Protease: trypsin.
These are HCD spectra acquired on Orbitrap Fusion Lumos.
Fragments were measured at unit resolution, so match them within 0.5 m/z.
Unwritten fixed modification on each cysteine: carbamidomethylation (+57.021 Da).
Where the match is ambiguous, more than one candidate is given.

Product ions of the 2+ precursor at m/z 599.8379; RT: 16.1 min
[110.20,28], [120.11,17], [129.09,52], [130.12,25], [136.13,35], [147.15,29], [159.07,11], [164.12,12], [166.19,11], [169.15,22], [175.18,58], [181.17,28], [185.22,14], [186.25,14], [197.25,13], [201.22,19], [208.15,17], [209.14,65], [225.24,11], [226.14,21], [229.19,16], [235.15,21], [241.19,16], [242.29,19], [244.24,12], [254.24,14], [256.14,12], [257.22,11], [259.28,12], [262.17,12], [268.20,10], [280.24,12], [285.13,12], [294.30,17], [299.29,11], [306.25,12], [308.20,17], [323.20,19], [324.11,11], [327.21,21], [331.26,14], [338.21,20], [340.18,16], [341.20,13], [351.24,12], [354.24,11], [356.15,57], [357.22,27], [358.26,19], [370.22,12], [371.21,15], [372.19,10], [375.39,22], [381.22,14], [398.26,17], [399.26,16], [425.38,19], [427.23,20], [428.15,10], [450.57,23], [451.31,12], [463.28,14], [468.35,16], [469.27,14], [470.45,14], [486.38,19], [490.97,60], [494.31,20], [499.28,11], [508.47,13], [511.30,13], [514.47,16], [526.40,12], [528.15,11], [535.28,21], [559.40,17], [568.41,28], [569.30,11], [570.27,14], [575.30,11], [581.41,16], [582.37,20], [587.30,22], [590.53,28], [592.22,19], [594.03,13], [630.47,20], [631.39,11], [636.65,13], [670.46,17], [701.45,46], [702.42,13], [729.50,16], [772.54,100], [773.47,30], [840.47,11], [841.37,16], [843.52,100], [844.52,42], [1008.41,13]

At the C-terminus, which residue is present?
It is arginine (R).

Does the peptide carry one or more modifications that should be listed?
None to report.

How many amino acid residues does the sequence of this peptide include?
The peptide has 12 residues.

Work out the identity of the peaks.
110.20: H immonium, 175.18: y1, 201.22: b2-H2O, 338.21: b3-H2O, 356.15: b3, 375.39: y3, 427.23: b4, 490.97: y10(2+), 559.40: y5, 630.47: y6, 631.39: y6+i, 701.45: y7, 702.42: y7+i, 772.54: y8, 773.47: y8+i, 843.52: y9, 844.52: y9+i

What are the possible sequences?
FAHAAAAIAVTR
Match probability: 0.99